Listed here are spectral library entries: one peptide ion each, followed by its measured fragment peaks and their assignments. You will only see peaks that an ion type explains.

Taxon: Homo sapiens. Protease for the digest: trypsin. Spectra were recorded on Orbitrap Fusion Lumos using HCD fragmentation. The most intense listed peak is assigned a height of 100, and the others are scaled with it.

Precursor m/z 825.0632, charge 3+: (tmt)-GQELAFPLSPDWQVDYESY
120.080 (Intensität 49) <imm(F)>
136.075 (Intensität 43) <imm(Y)>
159.091 (Intensität 16) <imm(W)>
182.081 (Intensität 28) <y1+>
183.149 (Intensität 19) <int(PL-CO)>
185.092 (Intensität 5) <int(SP)>
211.143 (Intensität 7) <int(PL)>
213.086 (Intensität 13) <int(PD)>
230.170 (Intensität 16) <tag ion>
251.102 (Intensität 17) <y2-H2O+>
269.113 (Intensität 21) <y2+>
293.115 (Intensität 6) <int(YE)>
298.175 (Intensität 10) <int(PLS)>
300.119 (Intensität 6) <int(SPD)>
315.145 (Intensität 9) <int(WQ)>
343.160 (Intensität 5) <int(QVD)>
399.167 (Intensität 11) <int(PDW)>
415.250 (Intensität 6) <b2+>
516.300 (Intensität 6) <a3+>
527.225 (Intensität 15) <int(PDWQ)>
544.293 (Intensität 42) <b3+>
626.288 (Intensität 5) <int(PDWQV)>
629.379 (Intensität 7) <a4+>
657.376 (Intensität 43) <b4+>
700.419 (Intensität 12) <a5+>
728.415 (Intensität 100) <b5+>
741.318 (Intensität 14) <int(PDWQVD)>
847.485 (Intensität 19) <a6+>
875.481 (Intensität 75) <b6+>
1085.618 (Intensität 8) <b8+>
1154.638 (Intensität 4) <b9-H2O+>
1172.647 (Intensität 8) <b9+>
Chance of being right: 99%

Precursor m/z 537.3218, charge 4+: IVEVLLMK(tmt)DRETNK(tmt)
185.165 (Intensität 37) <a2+>
201.123 (Intensität 9) <int(VE-CO)>
211.108 (Intensität 1) <int(VE-H2O)>
213.160 (Intensität 12) <b2+>
229.118 (Intensität 8) <int(VE)>
230.170 (Intensität 10) <tag ion>
324.191 (Intensität 1) <b3-H2O+>
328.188 (Intensität 2) <int(VEV)>
342.203 (Intensität 7) <b3+>
376.277 (Intensität 4) <y1+>
438.759 (Intensität 14) <y5++>
441.270 (Intensität 2) <b4+>
450.269 (Intensität 2) <y7+++>
490.317 (Intensität 2) <y2+>
493.950 (Intensität 6) <y8+++>
496.273 (Intensität 2) <y6++>
531.645 (Intensität 13) <y9+++>
569.339 (Intensität 25) <y10+++>
591.365 (Intensität 4) <y3+>
602.363 (Intensität 27) <y11+++>
645.376 (Intensität 100) <y12+++>
666.388 (Intensität 4) <y7-NH3++>
674.894 (Intensität 3) <y7++>
678.399 (Intensität 31) <y13+++>
720.406 (Intensität 4) <y4+>
731.908 (Intensität 4) <y8-NH3++>
740.421 (Intensität 6) <y8++>
788.448 (Intensität 3) <y9-NH3++>
796.963 (Intensität 5) <y9++>
797.463 (Intensität 5) <y9++ isotope>
844.991 (Intensität 2) <y10-NH3++>
Chance of being right: 99%